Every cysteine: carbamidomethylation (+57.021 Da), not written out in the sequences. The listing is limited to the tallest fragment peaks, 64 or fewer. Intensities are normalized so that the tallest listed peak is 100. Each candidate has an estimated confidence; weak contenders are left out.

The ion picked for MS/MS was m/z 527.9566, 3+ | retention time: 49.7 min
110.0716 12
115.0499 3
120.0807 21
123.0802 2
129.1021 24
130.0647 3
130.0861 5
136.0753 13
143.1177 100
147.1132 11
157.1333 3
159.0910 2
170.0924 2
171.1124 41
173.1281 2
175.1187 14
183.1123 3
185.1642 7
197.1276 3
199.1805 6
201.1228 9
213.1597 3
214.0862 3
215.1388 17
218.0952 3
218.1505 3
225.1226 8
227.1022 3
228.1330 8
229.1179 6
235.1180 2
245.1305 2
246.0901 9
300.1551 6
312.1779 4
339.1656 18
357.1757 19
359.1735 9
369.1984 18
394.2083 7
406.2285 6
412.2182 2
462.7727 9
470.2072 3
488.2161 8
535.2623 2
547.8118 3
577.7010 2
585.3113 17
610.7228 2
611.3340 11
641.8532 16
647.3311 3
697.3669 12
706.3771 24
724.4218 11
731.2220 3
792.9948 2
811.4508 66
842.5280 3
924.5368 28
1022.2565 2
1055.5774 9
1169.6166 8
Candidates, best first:
- AVELNMISLK(gg)GHR	0.99
Modified residues: a diglycine remnant of ubiquitin on K10 | Monoisotopic mass: 1580.8457 Da | Explained intensity: 74% | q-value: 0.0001 | Organism: Mus musculus | Measured neutral mass: 1580.848 Da | Order not shown by the fragments: A1-V2
What each peak is:
  110.0716 imm(H)
  143.1177 a2
  171.1124 b2
  173.1281 int(IS-CO)
  175.1187 y1
  183.1123 int(IS-H2O)
  201.1228 int(IS)
  218.0952 int(NM-CO)
  228.1330 int(LN)
  229.1179 int(VE)
  245.1305 int(MI)
  246.0901 int(NM)
  300.1551 b3
  312.1779 y2
  339.1656 int(ELN-H2O)
  357.1757 int(ELN)
  359.1735 int(LNM)
  369.1984 y3
  406.2285 y6²⁺
  462.7727 y7²⁺
  488.2161 int(ELNM)
  585.3113 y9²⁺
  611.3340 y4
  641.8532 y10²⁺
  697.3669 y11-H2O²⁺
  706.3771 y11²⁺
  724.4218 y5
  811.4508 y6
  924.5368 y7
  1055.5774 y8
  1169.6166 y9

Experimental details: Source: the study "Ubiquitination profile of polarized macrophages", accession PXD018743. Biological source: Mus musculus. Recorded for this sample: material: macrophages; treatment: interleukin-4; extract: K-ε-GG ubiquitin remnant peptide enrichment. The protease here was trypsin. The spectra come from Q Exactive, and fragmentation was by HCD.